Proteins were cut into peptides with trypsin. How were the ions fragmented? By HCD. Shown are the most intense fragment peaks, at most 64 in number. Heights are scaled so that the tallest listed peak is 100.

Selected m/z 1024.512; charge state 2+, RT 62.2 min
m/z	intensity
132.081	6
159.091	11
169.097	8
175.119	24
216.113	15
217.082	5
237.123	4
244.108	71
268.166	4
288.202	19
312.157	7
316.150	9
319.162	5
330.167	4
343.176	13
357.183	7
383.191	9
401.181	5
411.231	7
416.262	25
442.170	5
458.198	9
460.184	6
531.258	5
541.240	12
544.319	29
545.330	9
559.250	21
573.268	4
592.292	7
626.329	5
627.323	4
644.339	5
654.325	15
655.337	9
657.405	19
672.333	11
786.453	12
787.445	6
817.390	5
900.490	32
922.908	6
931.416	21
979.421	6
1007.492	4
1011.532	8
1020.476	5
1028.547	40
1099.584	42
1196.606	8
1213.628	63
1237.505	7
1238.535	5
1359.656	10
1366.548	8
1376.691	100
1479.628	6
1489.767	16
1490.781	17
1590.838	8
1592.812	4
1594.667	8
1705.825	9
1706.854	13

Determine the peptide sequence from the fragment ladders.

A neutral mass of 2047.009 Da follows from the precursor at m/z 1024.512 with charge 2+.

For the y series, read from the C-terminus and start from water plus a proton (19.018):
y1 175.119: +156.101 = R
y2 288.202: +113.083 = L/I
y3 416.262: +128.060 = Q
y4 544.319: +128.057 = Q
y5 657.405: +113.086 = L/I
y6 786.453: +129.048 = perhaps E
y7 900.490: +114.037 = N
y8 1028.547: +128.057 = Q
y9 1099.584: +71.037 = A
y10 1213.628: +114.044 = N
y11 1376.691: +163.063 = Y
y12 1489.767: +113.076 = L/I
MH+ minus the last y ion: 558.25 = a gap of unknown composition

With a proton (1.007) as the starting point, the b ladder from the N-terminus reads:
b2 244.108: +243.101 = maybe D + Q, or E + N, or G + W; order not shown
b3 343.176: +99.068 = V
b4 458.198: +115.022 = D
b5 559.250: +101.052 = T
b6 672.333: +113.083 = L/I
b 1020.476: +348.143 = a gap of unknown composition

These singly charged ions give only part of the sequence: [243.101]VDTLYNAQN[129.048]LQQLR. Read L as L or I.

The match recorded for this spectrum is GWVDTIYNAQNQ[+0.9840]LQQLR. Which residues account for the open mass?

243.101: GW, 243.101 by calculation
129.048: Q[+0.9840], 129.043 by calculation
Calculated mass 2047.012 Da; observed 2047.009 Da.

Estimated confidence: 0.95
Matched peaks:
1376.691,y11
244.108,b2
1213.628,y10
1099.584,y9
1028.547,y8
900.490,y7
544.319,y4
416.262,y3
175.119,y1
559.250,b5
657.405,y5
288.202,y2
1490.781,y12 iso1
1489.767,y12
216.113,a2
654.325,b6-H2O
343.176,b3
541.240,b5-H2O
786.453,y6
159.091,imm. W
672.333,b6
1359.656,y11-NH3
458.198,b4
316.150,int(VDT)
1196.606,y10-NH3
312.157,int(DTI-H2O)
217.082,int(DT)
1020.476,b9
817.390,b7-H2O
644.339,a6
531.258,a5
401.181,int(WVD)
330.167,int(DTI)